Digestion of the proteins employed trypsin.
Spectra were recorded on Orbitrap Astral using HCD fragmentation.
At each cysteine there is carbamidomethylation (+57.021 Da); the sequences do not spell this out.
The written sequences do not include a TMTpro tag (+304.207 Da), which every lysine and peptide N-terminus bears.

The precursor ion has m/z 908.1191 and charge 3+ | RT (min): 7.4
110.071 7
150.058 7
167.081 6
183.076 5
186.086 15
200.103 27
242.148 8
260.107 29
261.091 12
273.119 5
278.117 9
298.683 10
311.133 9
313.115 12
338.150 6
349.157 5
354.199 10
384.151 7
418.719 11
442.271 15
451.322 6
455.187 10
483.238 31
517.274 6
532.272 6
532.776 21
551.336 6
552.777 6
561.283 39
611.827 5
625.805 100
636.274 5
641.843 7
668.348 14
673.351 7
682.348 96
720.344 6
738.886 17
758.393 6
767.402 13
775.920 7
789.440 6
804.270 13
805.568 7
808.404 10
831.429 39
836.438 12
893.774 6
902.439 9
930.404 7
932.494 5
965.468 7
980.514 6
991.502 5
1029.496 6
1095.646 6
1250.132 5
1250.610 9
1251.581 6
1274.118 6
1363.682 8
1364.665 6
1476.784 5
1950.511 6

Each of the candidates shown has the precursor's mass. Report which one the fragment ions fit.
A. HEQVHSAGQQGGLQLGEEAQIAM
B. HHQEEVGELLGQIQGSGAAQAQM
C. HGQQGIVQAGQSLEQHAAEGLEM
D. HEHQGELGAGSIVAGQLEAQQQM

Option B, HHQEEVGELLGQIQGSGAAQAQM. Series b and y, matched ions: 2 for A, 20 for B, 2 for C and 5 for D.

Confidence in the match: 99%
Labelled peaks:
- imm H, 110.071
- y1, 150.058
- internal GQ, 186.086
- internal AQ, 200.103
- internal QI, 242.148
- y2-H2O, 260.107
- y2-NH3, 261.091
- internal QGS, 273.119
- y2, 278.117
- y3, 349.157
- b3++, 354.199
- b4++, 418.719
- b1, 442.271
- b5++, 483.238
- b6++, 532.776
- a2, 551.336
- b7-NH3++, 552.777
- b7++, 561.283
- b8++, 625.805
- b9-H2O++, 673.351
- b9++, 682.348
- b10++, 738.886
- b11-H2O++, 758.393
- b11++, 767.402
- b12++, 831.429
- b4, 836.438
- p-NH3+++, 902.439
- y10-H2O, 930.404
- b5, 965.468
- b15++, 980.514
- b8, 1250.610
- b9, 1363.682
- b10, 1476.784